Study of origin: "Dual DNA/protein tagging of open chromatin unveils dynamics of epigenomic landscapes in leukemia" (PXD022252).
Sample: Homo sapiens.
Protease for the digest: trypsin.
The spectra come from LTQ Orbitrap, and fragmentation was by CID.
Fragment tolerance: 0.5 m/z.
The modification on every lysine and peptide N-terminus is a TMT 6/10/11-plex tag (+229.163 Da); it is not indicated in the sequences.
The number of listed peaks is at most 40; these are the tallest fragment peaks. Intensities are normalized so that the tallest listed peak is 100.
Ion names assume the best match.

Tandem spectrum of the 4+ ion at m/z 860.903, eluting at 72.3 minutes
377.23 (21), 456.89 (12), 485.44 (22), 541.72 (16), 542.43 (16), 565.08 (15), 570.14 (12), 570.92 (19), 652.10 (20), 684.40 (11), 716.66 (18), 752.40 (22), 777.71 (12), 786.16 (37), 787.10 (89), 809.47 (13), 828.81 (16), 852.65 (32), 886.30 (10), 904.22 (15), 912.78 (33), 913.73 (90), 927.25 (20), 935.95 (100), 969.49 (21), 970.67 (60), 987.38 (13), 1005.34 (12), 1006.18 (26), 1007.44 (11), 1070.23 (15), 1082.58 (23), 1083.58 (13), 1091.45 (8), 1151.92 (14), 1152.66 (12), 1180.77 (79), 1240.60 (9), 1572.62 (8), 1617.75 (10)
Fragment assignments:
b(1): 377.23
b(8)^2+ or y(8)-18^2+: 456.89
b(9)^2+ or y(9)-18^2+: 485.44
y(5): 565.08
b(12)^2+: 652.10
b(4): 684.40
y(15)^2+: 786.16
b(17)^2+: 886.30
y(18)^2+: 912.78
b(18)^2+: 935.95
b(9): 969.49
y(9): 987.38
y(20)^2+: 1005.34
y(21)^2+: 1070.23
b(10): 1082.58
b(10) iso1: 1083.58
y(22)^2+: 1151.92
Suggested sequence: FPPLGGGGGIGYEANPGVPPATMSGSMM[Oxidation]GSDMR
Reliability: 0.40
Competing matches: FPPLGGGGGIGYEANPGVPPATMSGSM[Oxidation]MGSDMR, probability 0.35; FPPLGGGGGIGYEANPGVPPATMSGSMMGSDM[Oxidation]R, probability 0.10; FPPLGGGGGIGYEANPGVPPATM[Oxidation]SGSMMGSDMR, probability 0.05
The doubt is over which residue is modified.
Measured neutral mass: 3439.583 Da